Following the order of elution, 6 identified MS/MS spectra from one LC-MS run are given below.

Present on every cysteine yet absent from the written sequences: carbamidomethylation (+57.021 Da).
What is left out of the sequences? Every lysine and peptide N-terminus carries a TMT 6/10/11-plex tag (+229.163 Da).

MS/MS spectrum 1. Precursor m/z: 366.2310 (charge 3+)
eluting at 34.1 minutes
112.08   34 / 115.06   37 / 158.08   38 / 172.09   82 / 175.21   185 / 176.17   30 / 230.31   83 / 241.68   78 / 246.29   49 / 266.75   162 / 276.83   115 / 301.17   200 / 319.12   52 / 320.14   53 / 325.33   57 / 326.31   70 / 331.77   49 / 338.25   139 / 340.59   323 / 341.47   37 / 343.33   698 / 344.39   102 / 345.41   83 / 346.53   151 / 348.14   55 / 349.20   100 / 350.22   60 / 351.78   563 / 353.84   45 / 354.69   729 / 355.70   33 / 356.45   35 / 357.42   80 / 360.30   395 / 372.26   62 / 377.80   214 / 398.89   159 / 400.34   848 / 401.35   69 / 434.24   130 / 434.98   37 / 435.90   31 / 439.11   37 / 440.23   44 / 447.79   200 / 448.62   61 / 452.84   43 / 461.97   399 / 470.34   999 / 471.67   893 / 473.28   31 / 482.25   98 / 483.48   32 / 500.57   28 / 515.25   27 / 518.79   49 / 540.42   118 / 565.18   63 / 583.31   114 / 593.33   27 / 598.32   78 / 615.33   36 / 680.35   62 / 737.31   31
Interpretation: AVPTRPAR (confidence 99%)
Residues the ladder does not order: P3-T4
Fragment annotation: y1 (175.21), y2 (246.29), y3 (343.33), y3++ (172.09), y6++ (349.20), y7++ (398.89), b2 (400.34), b4 (598.32), b5++ (377.80), b7++ (461.97), a2 (372.26), b1 or y5++ (301.17), precursor-H2O+++ (360.30), b2 13C (401.35)

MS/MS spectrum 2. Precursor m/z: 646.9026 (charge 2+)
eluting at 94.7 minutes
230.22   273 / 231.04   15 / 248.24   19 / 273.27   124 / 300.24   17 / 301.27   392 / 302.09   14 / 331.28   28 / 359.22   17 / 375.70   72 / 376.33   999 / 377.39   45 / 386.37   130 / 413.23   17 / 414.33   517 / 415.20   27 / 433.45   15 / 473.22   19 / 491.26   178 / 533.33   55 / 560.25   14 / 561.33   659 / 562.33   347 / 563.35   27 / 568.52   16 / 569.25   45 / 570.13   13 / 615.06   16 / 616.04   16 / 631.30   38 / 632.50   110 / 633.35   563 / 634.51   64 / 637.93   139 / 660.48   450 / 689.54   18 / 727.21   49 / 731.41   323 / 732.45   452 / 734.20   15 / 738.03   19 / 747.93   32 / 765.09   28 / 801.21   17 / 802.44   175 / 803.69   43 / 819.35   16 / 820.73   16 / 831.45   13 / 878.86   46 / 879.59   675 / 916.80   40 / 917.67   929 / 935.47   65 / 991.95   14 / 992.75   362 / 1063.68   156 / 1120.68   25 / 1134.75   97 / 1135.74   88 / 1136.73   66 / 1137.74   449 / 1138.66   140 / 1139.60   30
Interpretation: AIFVAADK (confidence 99%)
Residues the ladder does not order: none
Fragment annotation: y1 (376.33), y2 (491.26), y4 (633.35), y5 (732.45), y6 (879.59), y7 (992.75), b1 (301.27), b2 (414.33), b3 (561.33), b4 (660.48), b5 (731.41), b6 (802.44), b7 (917.67), a1 (273.27), a2 (386.37), a3 (533.33), a4 (632.50), precursor-H2O++ (637.93), y1 13C (377.39), b2 13C (415.20), y4 13C (634.51)

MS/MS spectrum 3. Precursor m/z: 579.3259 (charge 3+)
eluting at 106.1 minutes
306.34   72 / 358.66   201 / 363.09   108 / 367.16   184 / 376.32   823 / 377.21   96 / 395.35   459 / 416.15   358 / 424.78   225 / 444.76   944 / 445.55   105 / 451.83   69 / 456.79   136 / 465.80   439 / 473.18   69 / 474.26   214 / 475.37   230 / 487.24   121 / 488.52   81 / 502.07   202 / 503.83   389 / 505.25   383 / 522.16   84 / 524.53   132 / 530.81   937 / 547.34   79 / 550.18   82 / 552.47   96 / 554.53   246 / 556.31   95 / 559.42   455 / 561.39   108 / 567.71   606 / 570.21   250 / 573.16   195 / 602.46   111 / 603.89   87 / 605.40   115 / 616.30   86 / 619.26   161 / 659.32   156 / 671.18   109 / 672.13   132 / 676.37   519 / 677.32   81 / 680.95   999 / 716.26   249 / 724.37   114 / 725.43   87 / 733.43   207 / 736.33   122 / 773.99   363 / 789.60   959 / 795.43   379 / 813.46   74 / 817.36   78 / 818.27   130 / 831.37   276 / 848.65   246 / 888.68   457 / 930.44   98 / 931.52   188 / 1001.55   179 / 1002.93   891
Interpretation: AVEFIVDGGNEK (confidence 99%)
Residues the ladder does not order: A1-I5
Fragment annotation: y1 (376.32), y2 (505.25), y3 (619.26), y5 (733.43), y6 (848.65), y6++ (424.78), y7++ (474.26), b5 (789.60), b6 (888.68), b6++ (444.76), b9++ (559.42), b10++ (616.30), b11++ (680.95), y8++ or b8++ (530.81), y4 or b4 (676.37), y1 13C (377.21)

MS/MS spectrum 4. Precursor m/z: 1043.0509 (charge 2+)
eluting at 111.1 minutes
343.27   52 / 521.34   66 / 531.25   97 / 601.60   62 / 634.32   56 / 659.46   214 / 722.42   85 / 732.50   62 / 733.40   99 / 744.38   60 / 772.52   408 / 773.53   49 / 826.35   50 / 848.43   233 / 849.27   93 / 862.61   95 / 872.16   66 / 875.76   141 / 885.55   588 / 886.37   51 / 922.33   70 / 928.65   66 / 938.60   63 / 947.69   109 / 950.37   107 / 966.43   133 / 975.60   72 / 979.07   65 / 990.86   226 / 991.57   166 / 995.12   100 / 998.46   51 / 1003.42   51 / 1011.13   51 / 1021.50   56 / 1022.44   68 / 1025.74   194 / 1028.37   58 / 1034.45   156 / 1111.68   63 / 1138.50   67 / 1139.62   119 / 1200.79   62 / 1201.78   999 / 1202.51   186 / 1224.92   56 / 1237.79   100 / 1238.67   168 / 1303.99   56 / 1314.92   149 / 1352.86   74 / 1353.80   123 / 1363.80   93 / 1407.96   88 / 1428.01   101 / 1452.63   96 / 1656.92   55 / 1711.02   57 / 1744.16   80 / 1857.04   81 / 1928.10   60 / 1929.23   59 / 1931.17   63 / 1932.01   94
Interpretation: AGYLVDVSEAECVSK (confidence 90%)
Residues the ladder does not order: A1-Y3, S8-E9, A10-E11, C12-K15
Fragment annotation: y4 (722.42), y6 (922.33), y8 (1138.50), y9 (1237.79), y10 (1352.86), b3 (521.34), b4 (634.32), b5 (733.40), b6 (848.43), b7 (947.69), b11 (1363.80), b6 13C (849.27)

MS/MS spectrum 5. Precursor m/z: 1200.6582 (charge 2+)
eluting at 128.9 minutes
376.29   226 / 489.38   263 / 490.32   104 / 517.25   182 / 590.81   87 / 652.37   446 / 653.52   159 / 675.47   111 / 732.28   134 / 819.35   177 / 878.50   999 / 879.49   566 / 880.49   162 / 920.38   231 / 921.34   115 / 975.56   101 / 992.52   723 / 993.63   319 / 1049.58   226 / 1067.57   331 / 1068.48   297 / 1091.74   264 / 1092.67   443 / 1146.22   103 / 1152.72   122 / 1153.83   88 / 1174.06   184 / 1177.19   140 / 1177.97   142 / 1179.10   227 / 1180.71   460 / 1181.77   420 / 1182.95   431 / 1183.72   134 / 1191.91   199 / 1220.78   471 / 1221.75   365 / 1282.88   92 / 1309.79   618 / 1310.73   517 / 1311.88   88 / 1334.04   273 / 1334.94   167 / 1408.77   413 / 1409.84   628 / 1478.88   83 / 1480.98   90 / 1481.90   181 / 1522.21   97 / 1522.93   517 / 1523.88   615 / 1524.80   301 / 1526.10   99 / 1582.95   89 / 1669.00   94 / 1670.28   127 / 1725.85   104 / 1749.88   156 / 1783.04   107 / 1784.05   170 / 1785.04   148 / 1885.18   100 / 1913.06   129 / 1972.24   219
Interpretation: SLSTGGSTFIEVNPEYLK (confidence 99%)
Residues the ladder does not order: S1-S3, P14-E15, Y16-L17
Fragment annotation: y1 (376.29), y3 (652.37), y5 (878.50), y6 (992.52), y7 (1091.74), y8 (1220.78), y10 (1480.98), y12 (1669.00), y13 (1725.85), y14 (1783.04), b3 (517.25), b5 (675.47), b6 (732.28), b7 (819.35), b8 (920.38), b9 (1067.57), b10 (1180.71), b11 (1309.79), b12 (1408.77), b13 (1522.93), y6-NH3 (975.56), b9-H2O (1049.58), y2 or a3 (489.38), precursor-H2O++ (1191.91), y3 13C (653.52), y5 13C (879.49), b8 13C (921.34), y6 13C (993.63), b10 13C (1181.77), y8 13C (1221.75), b11 13C (1310.73)

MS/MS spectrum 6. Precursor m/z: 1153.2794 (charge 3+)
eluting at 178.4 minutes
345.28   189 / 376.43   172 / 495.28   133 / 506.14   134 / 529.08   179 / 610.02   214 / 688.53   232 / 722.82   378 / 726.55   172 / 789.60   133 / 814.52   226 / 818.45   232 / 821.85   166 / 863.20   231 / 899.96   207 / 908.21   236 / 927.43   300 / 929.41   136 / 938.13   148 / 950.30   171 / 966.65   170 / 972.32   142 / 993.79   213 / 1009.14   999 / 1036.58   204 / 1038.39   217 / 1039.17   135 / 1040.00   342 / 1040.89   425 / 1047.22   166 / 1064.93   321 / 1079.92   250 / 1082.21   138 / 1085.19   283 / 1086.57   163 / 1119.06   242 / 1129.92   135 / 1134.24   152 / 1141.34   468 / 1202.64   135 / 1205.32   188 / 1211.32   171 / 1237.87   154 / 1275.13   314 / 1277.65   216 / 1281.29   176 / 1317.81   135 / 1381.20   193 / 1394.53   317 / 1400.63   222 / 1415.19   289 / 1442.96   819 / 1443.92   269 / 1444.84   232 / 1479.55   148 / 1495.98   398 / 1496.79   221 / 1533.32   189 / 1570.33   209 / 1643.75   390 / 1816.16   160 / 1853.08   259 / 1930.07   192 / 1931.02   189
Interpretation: LVYQGFTCPSIM(+15.99)PLYPYTIIASSFSK (confidence 90%)
Residues the ladder does not order: L1-P9, S10-I11, P13-L14, P16-S22, S23-S25
Fragment annotation: y1 (376.43), y11 (1442.96), y14 (1816.16), y17++ (1082.21), b11 (1495.98), b14 (1853.08), b14++ (927.43), b22++ (1381.20), b9-H2O (1277.65), b17-H2O++ (1129.92), y11 13C (1443.92), b11 13C (1496.79)

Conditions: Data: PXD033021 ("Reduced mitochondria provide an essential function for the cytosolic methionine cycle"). The sample originates from Paratrimastix pyriformis. The sample: material: cells; tmt channels: differential centrifugation subcellular fractions (LOPIT). Digest: trypsin. Which instrument and fragmentation? Orbitrap Fusion and CID. Low-resolution MS/MS; allow 0.5 m/z on fragment masses.